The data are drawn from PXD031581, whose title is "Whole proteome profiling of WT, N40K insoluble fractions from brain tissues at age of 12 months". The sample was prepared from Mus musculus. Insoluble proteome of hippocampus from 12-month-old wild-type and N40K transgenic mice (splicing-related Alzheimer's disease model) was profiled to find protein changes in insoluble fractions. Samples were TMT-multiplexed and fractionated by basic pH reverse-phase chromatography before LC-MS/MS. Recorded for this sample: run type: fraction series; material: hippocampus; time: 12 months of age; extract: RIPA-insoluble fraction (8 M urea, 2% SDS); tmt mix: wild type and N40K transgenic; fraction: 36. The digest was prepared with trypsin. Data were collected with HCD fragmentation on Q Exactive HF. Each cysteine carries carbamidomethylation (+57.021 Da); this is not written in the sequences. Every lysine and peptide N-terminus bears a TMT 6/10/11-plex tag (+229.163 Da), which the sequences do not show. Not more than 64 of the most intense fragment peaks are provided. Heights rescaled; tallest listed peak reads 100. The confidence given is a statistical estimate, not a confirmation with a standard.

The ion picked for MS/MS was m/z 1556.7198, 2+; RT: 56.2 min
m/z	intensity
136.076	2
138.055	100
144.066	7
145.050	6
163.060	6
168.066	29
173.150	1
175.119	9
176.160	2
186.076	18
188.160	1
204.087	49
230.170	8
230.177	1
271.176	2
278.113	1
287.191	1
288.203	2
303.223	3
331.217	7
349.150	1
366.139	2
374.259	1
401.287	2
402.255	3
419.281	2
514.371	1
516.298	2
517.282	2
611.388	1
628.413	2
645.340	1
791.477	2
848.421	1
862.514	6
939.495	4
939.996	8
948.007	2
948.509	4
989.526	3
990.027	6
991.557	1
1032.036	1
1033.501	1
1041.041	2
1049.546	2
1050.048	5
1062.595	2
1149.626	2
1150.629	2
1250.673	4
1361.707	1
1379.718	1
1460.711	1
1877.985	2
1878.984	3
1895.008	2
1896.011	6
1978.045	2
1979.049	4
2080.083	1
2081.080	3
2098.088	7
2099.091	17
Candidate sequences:
* TAN(+1216.42)ETSAEAYNLLLR at M+1 [90%]
Modifications: an N-glycan of composition HexNAc2Hex5 on N3
Elemental formula: C125[13C]4H212N23[15N]O63
Share of listed intensity explained: 83%
Backbone bonds with an ion: 14 of 14
Protein match: Laminin subunit gamma-1 (Lamc1, P02468)
Observed mass: 3111.425 Da (M+1 peak)
Stretches of unproven order: none
Fragment assignments: 138.06 (HexNAc fragment) | 204.09 (HexNAc) | 168.07 (HexNAc-2H2O) | 186.08 (HexNAc-H2O) | 2099.09 (Y1 M+1) | 175.12 (y1) | 230.17 (cleaved tag) | 144.07 (HexNAc fragment) | 2098.09 (Y1) | 331.22 (b1) | 862.51 (y7) | 1896.01 (Y0 M+1) | 1050.05 (Y1++ M+1) | 948.51 (Y0++ M+1) | 1250.67 (y11) | 402.26 (b2) | 303.22 (a1) | 1895.01 (Y0) | 948.01 (Y0++) | 366.14 (HexHexNAc) | 1049.55 (Y1++) | 271.18 (y2-NH3) | 1150.63 (y10 M+1) | 401.29 (y3) | 136.08 (Y immonium) | 628.41 (y5) | 516.30 (b3) | 791.48 (y6) | 288.20 (y2) | 1062.60 (y9) | 1149.63 (y10) | 1379.72 (y12) | 374.26 (a2) | 611.39 (y5-NH3) | 1361.71 (y12-H2O) | 514.37 (y4) | 1033.50 (b8) | 991.56 (y8) | 278.11 (internal YN) | 645.34 (b4) | 349.15 (internal AYN)